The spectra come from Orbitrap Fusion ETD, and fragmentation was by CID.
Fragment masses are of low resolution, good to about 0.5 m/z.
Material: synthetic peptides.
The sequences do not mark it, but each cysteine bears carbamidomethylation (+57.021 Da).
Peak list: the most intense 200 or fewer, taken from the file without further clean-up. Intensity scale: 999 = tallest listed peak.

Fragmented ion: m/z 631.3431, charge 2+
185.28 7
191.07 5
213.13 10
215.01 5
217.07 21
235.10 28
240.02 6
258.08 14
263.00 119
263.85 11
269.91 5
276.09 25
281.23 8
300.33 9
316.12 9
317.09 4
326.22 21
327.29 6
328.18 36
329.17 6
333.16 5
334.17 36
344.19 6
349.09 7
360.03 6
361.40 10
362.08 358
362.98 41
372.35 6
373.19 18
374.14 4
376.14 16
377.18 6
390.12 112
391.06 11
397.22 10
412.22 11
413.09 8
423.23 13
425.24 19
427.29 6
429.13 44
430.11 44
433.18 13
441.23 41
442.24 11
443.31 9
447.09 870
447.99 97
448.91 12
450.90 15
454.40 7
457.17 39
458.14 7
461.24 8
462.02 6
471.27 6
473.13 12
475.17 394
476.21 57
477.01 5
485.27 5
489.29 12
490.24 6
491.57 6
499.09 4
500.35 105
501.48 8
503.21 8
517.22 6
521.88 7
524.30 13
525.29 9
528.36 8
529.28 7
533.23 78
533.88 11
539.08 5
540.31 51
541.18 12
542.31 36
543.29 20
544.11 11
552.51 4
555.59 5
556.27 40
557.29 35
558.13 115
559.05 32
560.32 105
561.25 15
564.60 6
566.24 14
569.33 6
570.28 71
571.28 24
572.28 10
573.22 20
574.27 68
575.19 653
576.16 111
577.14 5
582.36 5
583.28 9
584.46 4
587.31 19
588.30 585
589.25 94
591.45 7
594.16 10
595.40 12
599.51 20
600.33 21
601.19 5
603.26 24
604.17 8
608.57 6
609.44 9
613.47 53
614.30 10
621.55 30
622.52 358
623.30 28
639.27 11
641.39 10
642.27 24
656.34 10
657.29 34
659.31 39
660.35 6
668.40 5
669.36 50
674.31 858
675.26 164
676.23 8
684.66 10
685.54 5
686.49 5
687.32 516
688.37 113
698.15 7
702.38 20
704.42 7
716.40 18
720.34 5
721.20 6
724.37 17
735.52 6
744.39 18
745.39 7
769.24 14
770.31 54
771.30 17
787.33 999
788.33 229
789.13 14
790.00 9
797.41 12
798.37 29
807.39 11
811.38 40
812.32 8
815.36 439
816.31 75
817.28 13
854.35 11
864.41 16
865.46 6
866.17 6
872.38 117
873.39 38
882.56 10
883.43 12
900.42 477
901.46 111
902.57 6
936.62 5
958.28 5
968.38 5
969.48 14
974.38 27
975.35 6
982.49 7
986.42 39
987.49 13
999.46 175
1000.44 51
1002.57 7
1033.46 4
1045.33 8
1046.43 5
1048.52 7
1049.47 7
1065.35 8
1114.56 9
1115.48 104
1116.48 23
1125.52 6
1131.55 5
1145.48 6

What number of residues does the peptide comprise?
Peptide length = 11 residues.

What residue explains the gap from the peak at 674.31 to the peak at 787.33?
It works out to 113.02, which fits leucine or isoleucine (L/I) (residue mass 113.08).

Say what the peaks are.
- y2, 276.09
- y3, 390.12
- y4, 447.09
- y5, 575.19
- y6, 674.31
- y7, 787.33
- y8, 900.42
- y9, 999.46
- y9^2, 500.35
- b2, 263.00
- b3, 362.08
- b4, 475.17
- b5, 588.30
- b6, 687.32
- b7, 815.36
- b8, 872.38
- b9, 986.42
- b10, 1115.48
- y4-H2O, 429.13
- y4-NH3, 430.11
- y5-NH3, 558.13
- y6-NH3, 657.29
- y7-NH3, 770.31
- b4-H2O, 457.17
- b5-H2O, 570.28
- b6-H2O, 669.36
- b7-NH3, 798.37
- a2, 235.10
- a3, 334.17
- a5, 560.32
- a6, 659.31
- precursor-H2O^2, 622.52
- b3+i, 362.98
- y3+i, 391.06
- y4+i, 447.99
- b4-H2O+i, 458.14
- b4+i, 476.21
- y5-NH3+i, 559.05
- b5-H2O+i, 571.28
- y5+i, 576.16
- b5+i, 589.25
- y6+i, 675.26
- b6+i, 688.37
- y7-NH3+i, 771.30
- y7+i, 788.33
- b7+i, 816.31
- b8+i, 873.39
- y8+i, 901.46
- b9+i, 987.49
- y9+i, 1000.44
- b10+i, 1116.48

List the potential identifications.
{"FDVILVQGNEK": "secure"}

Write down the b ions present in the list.
b2, b3, b4, b5, b6, b7, b8, b9 and b10.

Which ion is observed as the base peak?
m/z 787.33 corresponds to y7, i.e. the last 7 residues (LVQGNEK), charge 1+.

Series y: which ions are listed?
y2, y3, y4, y5, y6, y7, y8 and y9.

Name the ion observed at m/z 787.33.
m/z 787.33 is labelled y7, which refers to the last 7 residues (LVQGNEK), charge 1+.